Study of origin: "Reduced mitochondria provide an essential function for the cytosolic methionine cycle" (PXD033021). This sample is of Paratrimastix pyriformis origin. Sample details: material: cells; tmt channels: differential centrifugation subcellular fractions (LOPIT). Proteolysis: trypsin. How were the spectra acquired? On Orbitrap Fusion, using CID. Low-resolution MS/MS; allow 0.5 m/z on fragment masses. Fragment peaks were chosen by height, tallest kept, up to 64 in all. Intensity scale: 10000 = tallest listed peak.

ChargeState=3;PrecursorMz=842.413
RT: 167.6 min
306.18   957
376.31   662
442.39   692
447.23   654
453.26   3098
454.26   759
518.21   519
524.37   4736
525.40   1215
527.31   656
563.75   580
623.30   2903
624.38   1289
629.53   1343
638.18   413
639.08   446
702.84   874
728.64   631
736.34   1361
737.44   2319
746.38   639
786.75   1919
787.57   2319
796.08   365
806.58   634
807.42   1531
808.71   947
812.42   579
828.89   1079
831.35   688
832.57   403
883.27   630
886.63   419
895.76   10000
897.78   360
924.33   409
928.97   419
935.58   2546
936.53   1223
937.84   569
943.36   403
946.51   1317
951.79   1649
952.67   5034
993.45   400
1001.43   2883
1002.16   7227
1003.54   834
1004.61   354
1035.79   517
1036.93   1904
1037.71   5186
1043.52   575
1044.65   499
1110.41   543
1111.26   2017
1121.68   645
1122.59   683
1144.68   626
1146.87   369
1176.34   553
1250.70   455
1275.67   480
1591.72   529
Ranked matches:
  [TMT6plex]-ASFYNAC[Carbamidomethyl]TMESVQALVAFMR 99%
Modifications: a TMT 6/10/11-plex tag on the N-terminus and carbamidomethylation on C7
Molecular formula: C108[13C]4H174N27[15N]O32S3
Theoretical neutral mass: 2524.2116 Da
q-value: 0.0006
Marked peaks: 306.18 = y2 +MR, 453.26 = y3 +F, 524.37 = y4 +A, 623.30 = y5 +V, 736.34 = y6 +L, 807.42 = y7 +A, 935.58 = y8 +Q, 1121.68 = y10 +SV, 1250.70 = y11 +E, 812.42 = b5, 1043.52 = b7 +AC[Carbamidomethyl], 1144.68 = b8 +T, 1275.67 = b9 +M, 702.84 = b10++ +E, 746.38 = b11++ +S, 796.08 = b12++ +V, 895.76 = b14++ +QA, 951.79 = b15++ +L, 1001.43 = b16++ +V, 1036.93 = b17++ +A, 737.44 = b11-H2O++, 786.75 = b12-H2O++, 454.26 = y3 isotope, 525.40 = y4 isotope, 624.38 = y5 isotope, 936.53 = y8 isotope